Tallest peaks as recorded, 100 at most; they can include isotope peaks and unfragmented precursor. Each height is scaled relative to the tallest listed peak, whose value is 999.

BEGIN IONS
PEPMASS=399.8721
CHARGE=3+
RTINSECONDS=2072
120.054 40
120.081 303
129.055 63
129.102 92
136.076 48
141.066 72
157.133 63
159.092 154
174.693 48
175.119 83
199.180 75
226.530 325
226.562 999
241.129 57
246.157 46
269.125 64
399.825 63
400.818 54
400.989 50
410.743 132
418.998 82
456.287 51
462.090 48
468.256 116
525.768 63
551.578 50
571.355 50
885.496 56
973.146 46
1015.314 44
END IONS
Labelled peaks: 120.081 is immonium F, 175.119 is y(1), 410.743 is y(7)²⁺, 468.256 is y(8)²⁺, 525.768 is y(9)²⁺
Putative peptide: FDDGSRVVFR, 90%
Chemical formula: C53H80N16O16 | Monoisotopic mass: 1196.5938 Da | Precursor mass error: +0.5 ppm | Intensity explained: 20% | Backbone bonds with an ion: 4 of 9 | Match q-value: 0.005 | From protein: phosphoglucomutase (alpha-D-glucose-1,6-bisphosphate-dependent) (FOMPIDRAFT_1022996, S8EFE5) | Order taken from the database: G4-F9

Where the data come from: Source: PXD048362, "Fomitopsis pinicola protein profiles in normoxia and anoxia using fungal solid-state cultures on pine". Sample source (organism): Fomitopsis pinicola. The proteins had been digested by trypsin. Spectra from Orbitrap Exploris 480.